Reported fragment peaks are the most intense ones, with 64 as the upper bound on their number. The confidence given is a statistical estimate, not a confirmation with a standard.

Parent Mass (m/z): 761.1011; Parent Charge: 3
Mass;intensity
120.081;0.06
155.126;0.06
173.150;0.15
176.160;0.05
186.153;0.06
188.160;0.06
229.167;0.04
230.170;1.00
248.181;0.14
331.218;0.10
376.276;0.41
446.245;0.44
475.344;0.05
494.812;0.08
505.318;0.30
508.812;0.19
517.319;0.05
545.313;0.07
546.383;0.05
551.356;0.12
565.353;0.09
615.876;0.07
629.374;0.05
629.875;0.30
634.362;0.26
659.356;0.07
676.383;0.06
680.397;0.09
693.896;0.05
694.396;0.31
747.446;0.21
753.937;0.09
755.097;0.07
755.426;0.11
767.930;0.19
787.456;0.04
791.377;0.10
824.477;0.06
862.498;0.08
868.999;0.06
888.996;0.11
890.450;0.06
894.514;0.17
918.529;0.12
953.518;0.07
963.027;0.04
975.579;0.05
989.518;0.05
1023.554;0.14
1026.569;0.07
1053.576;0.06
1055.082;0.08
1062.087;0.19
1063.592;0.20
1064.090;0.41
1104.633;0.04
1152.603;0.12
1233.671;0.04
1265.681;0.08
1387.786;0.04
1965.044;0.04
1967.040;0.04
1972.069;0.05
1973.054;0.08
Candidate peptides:
  (+229.16)-TDVNK(+229.16)IEEFLEEK(+229.16) (confident)
Formula: C94[13C]12H172N19[15N]3O32
Calculated mass: 2280.2822 Da
Explained intensity: 63%
Bonds covered: 12 of 12
Protein: Chloride intracellular channel protein 6 (CLIC6, Q96NY7)
Location: 538-550
Measured neutral mass: 2280.281 Da
Ions assigned:
  120.08 immonium F
  230.17 whole tag
  331.22 b1
  376.28 y1
  446.25 b2
  505.32 y2
  508.81 b5^2
  517.32 a3
  545.31 b3
  565.35 b6^2
  629.88 b7^2
  634.36 y3
  659.36 b4
  694.40 b8^2
  747.45 y4
  755.10 precursor-H2O^3
  755.43 precursor-NH3^3
  767.93 b9^2
  824.48 b10^2
  869.00 y10^2
  889.00 b11^2
  894.51 y5
  918.53 y11^2
  953.52 b12^2
  1023.55 y6
  1152.60 y7
  1265.68 y8
  1387.79 b8

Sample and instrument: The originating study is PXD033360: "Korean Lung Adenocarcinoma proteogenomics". Sample origin: Homo sapiens. The sample: material: lung tissue; clinical group: never-smoker lung adenocarcinoma without EGFR or ALK alteration; extract: tryptic peptides, high-pH reversed-phase fraction, global proteome; fraction: 12. Protease for the digest: trypsin. Tandem mass spectra were obtained on Q Exactive by means of HCD fragmentation.